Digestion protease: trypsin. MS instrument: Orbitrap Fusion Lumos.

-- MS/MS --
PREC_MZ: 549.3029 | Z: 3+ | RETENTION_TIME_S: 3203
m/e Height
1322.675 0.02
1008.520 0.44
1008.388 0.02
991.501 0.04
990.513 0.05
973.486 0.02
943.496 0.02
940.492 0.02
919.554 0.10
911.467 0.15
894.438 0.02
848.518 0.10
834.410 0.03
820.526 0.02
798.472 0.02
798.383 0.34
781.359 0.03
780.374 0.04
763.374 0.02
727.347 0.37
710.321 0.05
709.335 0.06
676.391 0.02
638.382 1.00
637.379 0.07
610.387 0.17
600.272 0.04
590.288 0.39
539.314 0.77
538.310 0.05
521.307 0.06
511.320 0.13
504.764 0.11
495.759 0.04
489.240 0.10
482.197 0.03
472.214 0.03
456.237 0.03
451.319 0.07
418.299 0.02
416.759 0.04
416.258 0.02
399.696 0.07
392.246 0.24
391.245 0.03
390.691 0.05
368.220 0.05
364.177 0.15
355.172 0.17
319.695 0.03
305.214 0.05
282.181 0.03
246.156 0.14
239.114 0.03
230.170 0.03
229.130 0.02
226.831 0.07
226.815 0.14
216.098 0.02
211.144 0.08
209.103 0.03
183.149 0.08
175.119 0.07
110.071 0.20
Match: (tmtpro)-SFVPLAHTNEAR
Confidence: 99%
Modified residues: a TMTpro tag on the N-terminus; Formula: C67[13C]7H117N19[15N]2O21; Share of listed intensity explained: 88%; Bonds covered: 10 of 11; Stretches of unproven order: N9-E10
Peak assignments: 110.071 (immonium H), 175.119 (y1), 183.149 (int PL-CO), 209.103 (int AH), 211.144 (int PL), 216.098 (int TN), 229.130 (y2-NH3), 239.114 (int HT), 246.156 (y2), 282.181 (int PLA), 305.214 (intact tag), 355.172 (y6-H2O^2+), 364.177 (y6^2+), 390.691 (y7-H2O^2+), 392.246 (b1), 399.696 (y7^2+), 456.237 (y8^2+), 472.214 (y4-NH3), 482.197 (int HTNE), 489.240 (y4), 495.759 (y9-H2O^2+), 504.764 (y9^2+), 511.320 (a2), 521.307 (b2-H2O), 539.314 (b2), 590.288 (y5), 610.387 (a3), 638.382 (b3), 709.335 (y6-H2O), 710.321 (y6-NH3), 727.347 (y6), 780.374 (y7-H2O), 781.359 (y7-NH3), 798.383 (y7), 820.526 (a5), 848.518 (b5), 894.438 (y8-NH3), 911.467 (y8), 919.554 (b6), 990.513 (y9-H2O), 991.501 (y9-NH3), 1008.520 (y9)